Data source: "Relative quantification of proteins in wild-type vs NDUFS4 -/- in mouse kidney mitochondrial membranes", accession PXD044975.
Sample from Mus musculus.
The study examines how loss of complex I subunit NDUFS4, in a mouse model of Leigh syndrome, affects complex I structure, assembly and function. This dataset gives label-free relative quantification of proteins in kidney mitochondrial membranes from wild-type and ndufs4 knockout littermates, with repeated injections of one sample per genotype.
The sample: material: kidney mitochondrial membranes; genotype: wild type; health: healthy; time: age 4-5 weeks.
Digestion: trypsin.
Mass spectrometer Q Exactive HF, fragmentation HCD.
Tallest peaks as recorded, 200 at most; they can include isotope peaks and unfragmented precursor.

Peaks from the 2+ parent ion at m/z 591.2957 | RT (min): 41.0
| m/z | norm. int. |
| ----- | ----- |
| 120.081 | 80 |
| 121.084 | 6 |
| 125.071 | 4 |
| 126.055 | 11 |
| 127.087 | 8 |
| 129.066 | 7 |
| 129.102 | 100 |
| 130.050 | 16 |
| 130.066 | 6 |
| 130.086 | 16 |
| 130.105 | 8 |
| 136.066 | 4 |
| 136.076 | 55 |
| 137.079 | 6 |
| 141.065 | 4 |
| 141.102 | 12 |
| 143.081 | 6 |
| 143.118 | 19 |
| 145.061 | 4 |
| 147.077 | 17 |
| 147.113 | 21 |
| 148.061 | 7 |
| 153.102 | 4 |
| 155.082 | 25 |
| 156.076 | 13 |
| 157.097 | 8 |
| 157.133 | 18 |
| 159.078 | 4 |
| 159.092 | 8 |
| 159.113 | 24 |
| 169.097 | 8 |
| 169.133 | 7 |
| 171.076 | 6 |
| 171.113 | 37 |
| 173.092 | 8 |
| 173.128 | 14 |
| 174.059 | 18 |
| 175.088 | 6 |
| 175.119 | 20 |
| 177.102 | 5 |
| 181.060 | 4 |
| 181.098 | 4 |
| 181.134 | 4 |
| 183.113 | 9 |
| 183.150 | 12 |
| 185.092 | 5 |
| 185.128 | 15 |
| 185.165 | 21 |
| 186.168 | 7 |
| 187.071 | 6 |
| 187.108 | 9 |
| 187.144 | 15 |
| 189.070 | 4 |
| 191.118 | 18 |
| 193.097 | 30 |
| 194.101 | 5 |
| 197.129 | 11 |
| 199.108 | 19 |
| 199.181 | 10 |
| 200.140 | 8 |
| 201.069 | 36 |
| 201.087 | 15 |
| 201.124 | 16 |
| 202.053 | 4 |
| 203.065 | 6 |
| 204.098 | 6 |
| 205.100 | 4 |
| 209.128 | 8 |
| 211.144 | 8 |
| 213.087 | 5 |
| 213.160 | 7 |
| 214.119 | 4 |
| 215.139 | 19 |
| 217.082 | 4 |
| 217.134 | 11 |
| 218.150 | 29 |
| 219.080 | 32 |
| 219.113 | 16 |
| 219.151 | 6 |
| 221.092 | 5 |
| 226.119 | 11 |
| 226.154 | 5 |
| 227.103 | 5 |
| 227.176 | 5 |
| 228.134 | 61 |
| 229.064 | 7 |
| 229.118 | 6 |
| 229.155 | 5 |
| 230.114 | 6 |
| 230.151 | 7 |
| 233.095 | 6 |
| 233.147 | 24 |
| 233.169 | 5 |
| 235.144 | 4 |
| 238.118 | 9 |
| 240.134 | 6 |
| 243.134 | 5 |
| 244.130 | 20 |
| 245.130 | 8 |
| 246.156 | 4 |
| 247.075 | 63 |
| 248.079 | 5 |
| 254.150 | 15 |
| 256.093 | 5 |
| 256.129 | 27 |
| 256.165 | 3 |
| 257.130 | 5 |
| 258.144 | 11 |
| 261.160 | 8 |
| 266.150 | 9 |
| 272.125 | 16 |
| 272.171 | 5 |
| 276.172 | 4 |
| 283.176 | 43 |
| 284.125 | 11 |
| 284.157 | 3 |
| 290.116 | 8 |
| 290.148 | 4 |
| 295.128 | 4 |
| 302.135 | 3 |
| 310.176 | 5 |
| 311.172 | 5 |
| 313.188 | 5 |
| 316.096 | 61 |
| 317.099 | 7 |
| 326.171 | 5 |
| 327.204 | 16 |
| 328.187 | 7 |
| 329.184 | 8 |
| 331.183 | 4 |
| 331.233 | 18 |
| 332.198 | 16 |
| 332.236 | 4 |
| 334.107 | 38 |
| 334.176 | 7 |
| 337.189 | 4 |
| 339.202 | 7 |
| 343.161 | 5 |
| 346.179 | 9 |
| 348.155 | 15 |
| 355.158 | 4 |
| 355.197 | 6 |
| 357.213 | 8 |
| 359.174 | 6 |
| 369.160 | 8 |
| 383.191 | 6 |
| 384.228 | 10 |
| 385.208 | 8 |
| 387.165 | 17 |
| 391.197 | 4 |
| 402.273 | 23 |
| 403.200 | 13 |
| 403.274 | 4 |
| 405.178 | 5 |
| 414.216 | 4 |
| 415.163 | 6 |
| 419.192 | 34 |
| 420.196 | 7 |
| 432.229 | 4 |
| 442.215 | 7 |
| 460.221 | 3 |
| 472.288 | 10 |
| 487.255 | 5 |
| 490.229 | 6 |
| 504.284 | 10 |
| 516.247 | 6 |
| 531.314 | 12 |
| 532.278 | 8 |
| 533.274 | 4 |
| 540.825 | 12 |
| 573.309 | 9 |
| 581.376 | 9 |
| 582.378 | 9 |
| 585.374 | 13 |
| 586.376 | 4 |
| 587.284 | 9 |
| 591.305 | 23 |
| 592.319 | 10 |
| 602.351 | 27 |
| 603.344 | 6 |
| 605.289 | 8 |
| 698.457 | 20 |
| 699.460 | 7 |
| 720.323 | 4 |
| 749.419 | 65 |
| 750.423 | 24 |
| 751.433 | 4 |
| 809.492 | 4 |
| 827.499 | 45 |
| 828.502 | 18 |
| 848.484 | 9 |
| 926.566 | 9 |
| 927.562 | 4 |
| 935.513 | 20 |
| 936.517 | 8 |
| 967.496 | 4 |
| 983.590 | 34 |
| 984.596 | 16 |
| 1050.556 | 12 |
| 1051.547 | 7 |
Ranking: {"MDSVFAEAIAK": "99%"}
Mods: none | Chemical formula: C52H84N12O17S | Precursor error: -2.5 ppm | Share of listed intensity explained: 33% | Protein: Peroxisomal bifunctional enzyme (Ehhadh, Q9DBM2) | Position in protein: 207-217 | Protein's organism: Mus musculus | Termini: one end was not made by the enzyme | Residues the ladder does not order: none
Ions assigned:
| m/z | ion |
|---|---|
| 120.081 | imm(F) |
| 121.084 | imm(F) 13C |
| 129.102 | y1-H2O |
| 130.086 | y1-NH3 |
| 147.113 | y1 |
| 200.140 | y2-H2O |
| 201.124 | y2-NH3 |
| 218.150 | y2 |
| 219.080 | a2 |
| 229.064 | b2-H2O |
| 247.075 | b2 |
| 248.079 | b2 13C |
| 256.165 | internal AIA |
| 272.125 | internal AEA |
| 284.125 | internal DSV-H2O |
| 302.135 | internal DSV |
| 316.096 | b3-H2O |
| 317.099 | b3-H2O 13C |
| 331.233 | y3 |
| 332.236 | y3 13C |
| 334.107 | b3 |
| 334.176 | internal SVF |
| 348.155 | internal FAE |
| 385.208 | internal AEAI |
| 402.273 | y4 |
| 403.274 | y4 13C |
| 415.163 | b4-H2O |
| 419.192 | internal FAEA |
| 420.196 | internal FAEA 13C |
| 531.314 | y5 |
| 602.351 | y6 |
| 749.419 | y7 |
| 750.423 | y7 13C |
| 848.484 | y8 |
| 935.513 | y9 |
| 936.517 | y9 13C |
| 1050.556 | y10 |